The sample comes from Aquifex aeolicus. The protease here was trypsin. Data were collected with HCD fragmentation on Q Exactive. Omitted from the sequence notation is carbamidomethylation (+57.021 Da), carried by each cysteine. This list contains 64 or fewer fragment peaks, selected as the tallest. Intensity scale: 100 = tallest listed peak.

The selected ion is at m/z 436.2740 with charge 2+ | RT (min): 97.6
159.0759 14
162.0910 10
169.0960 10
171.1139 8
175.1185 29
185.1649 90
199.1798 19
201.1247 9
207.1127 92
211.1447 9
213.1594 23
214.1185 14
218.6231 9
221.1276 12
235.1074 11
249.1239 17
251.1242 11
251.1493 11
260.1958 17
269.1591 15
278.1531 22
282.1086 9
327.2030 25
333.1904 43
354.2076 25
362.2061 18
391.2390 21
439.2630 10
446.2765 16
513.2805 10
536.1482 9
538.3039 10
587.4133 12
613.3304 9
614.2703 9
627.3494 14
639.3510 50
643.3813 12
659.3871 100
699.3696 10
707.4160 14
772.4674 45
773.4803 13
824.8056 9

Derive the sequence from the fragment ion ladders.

The 2+ precursor at m/z 436.2740 corresponds to a neutral mass of 870.533 Da.

y-ion series, C-terminus onward, starting at 19.018 (water plus a proton):
y2 333.1904: +314.1726 = a gap that fits K + W (order open)
y3 446.2765: +113.0861 = L/I
y 659.3871: +213.1106 = a gap that fits G + R, or N + V (order open)
y 772.4674: +113.0803 = L/I
Final y -> MH+: 99.07 = V

b series, read from the N-terminus, beginning at a proton (1.007):
b2 213.1594: +212.1521 = a gap that fits L/I + V (order open)
b 327.2030: +114.0436 = a gap consistent with N, or G + G

Given the precursor mass, the b ion at 327.2030 and the y ion at 446.2765 break bonds that are 99.07 apart: V

So far the sequence reads VL<gap 114.0436>VL<gap 314.1726>, with masses in place of the unread parts. Each L may be isoleucine.

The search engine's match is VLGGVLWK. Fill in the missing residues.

The gap of 114.0436 is GG, calculated 114.043.
The gap of 314.1726 is WK, calculated 314.174.
The whole peptide comes to 870.533 Da, against 870.533 measured.

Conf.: 98%
What each peak is:
mz,ion
185.1649,a2
213.1594,b2
214.1185,int(GGV)
327.2030,b4
333.1904,y2
446.2765,y3
659.3871,y6
707.4160,b7-H2O
772.4674,y7